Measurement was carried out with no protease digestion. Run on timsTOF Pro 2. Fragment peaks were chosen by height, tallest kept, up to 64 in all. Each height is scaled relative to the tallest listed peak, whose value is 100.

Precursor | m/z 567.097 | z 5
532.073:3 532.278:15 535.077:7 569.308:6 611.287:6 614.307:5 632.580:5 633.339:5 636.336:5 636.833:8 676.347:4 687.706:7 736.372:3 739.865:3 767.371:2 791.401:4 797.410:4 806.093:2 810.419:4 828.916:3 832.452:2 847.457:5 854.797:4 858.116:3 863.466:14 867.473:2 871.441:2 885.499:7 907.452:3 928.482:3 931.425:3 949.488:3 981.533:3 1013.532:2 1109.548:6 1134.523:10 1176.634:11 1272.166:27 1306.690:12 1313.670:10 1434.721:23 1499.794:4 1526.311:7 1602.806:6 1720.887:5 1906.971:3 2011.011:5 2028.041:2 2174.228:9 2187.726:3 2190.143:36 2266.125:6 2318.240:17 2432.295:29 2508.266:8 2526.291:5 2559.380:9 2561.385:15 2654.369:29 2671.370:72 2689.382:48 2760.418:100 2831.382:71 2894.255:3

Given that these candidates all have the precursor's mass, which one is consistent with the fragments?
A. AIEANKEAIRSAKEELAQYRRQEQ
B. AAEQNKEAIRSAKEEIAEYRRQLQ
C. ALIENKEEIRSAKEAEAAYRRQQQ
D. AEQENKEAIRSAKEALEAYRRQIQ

Choice B (AAEQNKEAIRSAKEEIAEYRRQLQ).

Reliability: 0.99
Marked peaks: y8++ = 532.278, y17+++ = 687.706, y9 = 1176.634, y21-NH3++ = 1272.166, y11 = 1434.721, y14 = 1720.887, y18 = 2190.143, y19 = 2318.240, y20 = 2432.295, y22-H2O = 2671.370, y22 = 2689.382, y23 = 2760.418